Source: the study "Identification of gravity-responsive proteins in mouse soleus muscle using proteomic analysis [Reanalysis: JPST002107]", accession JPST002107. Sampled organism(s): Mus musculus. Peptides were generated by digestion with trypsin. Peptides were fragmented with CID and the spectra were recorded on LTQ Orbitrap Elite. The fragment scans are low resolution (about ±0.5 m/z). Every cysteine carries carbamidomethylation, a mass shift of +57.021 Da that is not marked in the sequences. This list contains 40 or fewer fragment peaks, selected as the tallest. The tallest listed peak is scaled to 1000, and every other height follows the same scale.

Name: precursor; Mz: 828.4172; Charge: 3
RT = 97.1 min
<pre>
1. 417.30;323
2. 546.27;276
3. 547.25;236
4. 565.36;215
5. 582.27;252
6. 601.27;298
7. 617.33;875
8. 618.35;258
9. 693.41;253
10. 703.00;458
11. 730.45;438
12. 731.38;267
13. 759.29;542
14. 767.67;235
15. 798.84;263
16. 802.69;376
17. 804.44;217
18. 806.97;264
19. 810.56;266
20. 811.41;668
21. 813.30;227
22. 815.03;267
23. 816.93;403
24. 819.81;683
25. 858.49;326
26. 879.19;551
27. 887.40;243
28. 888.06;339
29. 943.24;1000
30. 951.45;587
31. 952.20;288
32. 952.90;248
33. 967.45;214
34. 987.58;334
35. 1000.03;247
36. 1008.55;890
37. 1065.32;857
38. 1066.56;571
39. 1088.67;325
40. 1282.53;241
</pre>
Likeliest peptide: EN[Ammonia-loss]KNLQQEISDLTEQIAEGGKR
ID confidence: uncertain, 55%
Next best: ENKN[Ammonia-loss]LQQEISDLTEQIAEGGKR (outside chance, 15%)
Neutral mass: 2482.230 Da
Assignments under the best match:
- y4, 417.30
- y5, 546.27
- y6, 617.33
- y7, 730.45
- y8, 858.49
- y9, 987.58
- y10, 1088.67
- y11^2, 601.27
- y14^2, 759.29
- y16^2, 887.40
- y17^2, 951.45
- y19^2, 1065.32
- b5, 582.27
- b8, 967.45
- b11, 1282.53
- b14^2, 813.30
- b5-NH3, 565.36
- b14-H2O^2, 804.44
- y13-H2O^2 or b6-NH3, 693.41
- y6+i, 618.35
- y7+i, 731.38